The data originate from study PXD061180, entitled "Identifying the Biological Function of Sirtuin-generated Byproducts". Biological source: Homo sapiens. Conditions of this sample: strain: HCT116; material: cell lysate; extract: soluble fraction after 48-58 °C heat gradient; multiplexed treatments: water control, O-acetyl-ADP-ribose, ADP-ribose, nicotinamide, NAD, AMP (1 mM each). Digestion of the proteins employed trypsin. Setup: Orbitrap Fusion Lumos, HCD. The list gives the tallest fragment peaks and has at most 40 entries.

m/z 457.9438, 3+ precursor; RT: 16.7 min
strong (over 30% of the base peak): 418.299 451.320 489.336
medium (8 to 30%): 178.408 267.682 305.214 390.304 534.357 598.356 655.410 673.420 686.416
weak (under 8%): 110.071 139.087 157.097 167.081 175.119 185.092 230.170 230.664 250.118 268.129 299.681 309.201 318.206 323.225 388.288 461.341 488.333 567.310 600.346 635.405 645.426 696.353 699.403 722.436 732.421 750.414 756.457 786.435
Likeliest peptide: (tmtpro)-LAPSTM(ox)K(tmtpro), confident, 99%
PTMs: a TMTpro tag on the N-terminus, oxidation on M6 and a TMTpro tag on K7
Formula: C48[13C]14H108N10[15N]4O17S
Mass error: +0.5 ppm
Matched intensity: 80%
Measured neutral mass: 1370.810 Da
Peak identities: 157.097 is internal-PS-CO; 167.081 is internal-PS-H2O; 185.092 is internal-PS; 267.682 is y2-CH4SO++; 299.681 is y2++; 305.214 is cleaved tag; 390.304 is a1+; 418.299 is b1+; 451.320 is y1+; 461.341 is a2+; 489.336 is b2+; 534.357 is y2-CH4SO+; 598.356 is y2+; 635.405 is y3-CH4SO+; 645.426 is a4+; 655.410 is b4-H2O+; 673.420 is b4+; 686.416 is parent++; 699.403 is y3+; 722.436 is y4-CH4SO+; 756.457 is b5-H2O+; 786.435 is y4+